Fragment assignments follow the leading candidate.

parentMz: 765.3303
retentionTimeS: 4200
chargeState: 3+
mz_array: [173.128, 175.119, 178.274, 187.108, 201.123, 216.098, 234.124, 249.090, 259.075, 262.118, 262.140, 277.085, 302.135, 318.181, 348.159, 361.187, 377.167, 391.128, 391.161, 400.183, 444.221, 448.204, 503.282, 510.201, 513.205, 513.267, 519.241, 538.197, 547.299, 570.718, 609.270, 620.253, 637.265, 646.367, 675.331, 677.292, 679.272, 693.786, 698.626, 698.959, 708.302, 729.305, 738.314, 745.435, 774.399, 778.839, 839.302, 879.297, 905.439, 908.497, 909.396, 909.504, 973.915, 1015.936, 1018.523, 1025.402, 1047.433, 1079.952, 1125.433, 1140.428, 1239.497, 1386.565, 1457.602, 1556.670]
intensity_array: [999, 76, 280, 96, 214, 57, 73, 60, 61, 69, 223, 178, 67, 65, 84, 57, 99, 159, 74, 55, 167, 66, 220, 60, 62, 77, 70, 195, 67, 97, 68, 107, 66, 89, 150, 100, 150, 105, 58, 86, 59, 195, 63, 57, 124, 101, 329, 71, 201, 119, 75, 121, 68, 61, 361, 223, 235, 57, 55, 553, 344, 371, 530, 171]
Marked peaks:
262.140: y2 +DK
377.167: y3 +D
448.204: y4 +A
519.241: y5 +A
679.272: y6 +C[Carbamidomethyl]
839.302: y7 +C[Carbamidomethyl]
1025.402: y8 +K[Carboxymethyl]
513.205: y8(2+)
1140.428: y9 +D
570.718: y9(2+)
1239.497: y10 +V
620.253: y10(2+)
1386.565: y11 +F
693.786: y11(2+)
1457.602: y12 +A
729.305: y12(2+)
1556.670: y13 +V
778.839: y13(2+)
909.396: y15(2+) +NF
973.915: y16(2+) +E
1047.433: y17(2+) +M[Oxidation]
698.626: y17(3+)
201.123: b2 +TV
348.159: b3 +M[Oxidation]
738.314: b6 +ENF
173.128: a2
234.124: int(NF-CO)
249.090: int(M[Oxidation]E-CO)
259.075: int(M[Oxidation]E-H2O)
262.118: int(NF)
277.085: int(M[Oxidation]E)
302.135: int(DK[Carboxymethyl])
318.181: int(FVA)
361.187: int(NFV)
391.128: int(M[Oxidation]EN)
391.161: int(ENF)
538.197: int(M[Oxidation]ENF)
698.959: y17(3+) iso1
Call: TVM[Oxidation]ENFVAFVDK[Carboxymethyl]C[Carbamidomethyl]C[Carbamidomethyl]AADDK, 0.75
Observed mass: 2292.969 Da

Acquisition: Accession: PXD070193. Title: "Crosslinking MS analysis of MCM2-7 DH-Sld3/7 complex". Species sampled: Saccharomyces cerevisiae. Experimental condition: run type: fraction series; material: purified MCM2-7 double hexamer-Sld3/Sld7 protein complex; treatment: BS3 crosslinking; dose: 5 mM BS3; extract: tryptic peptides, size exclusion enriched crosslinked peptides; fraction: SEC fraction 9. The peptides come from proteins digested with trypsin. Source instrument: Orbitrap Fusion Lumos.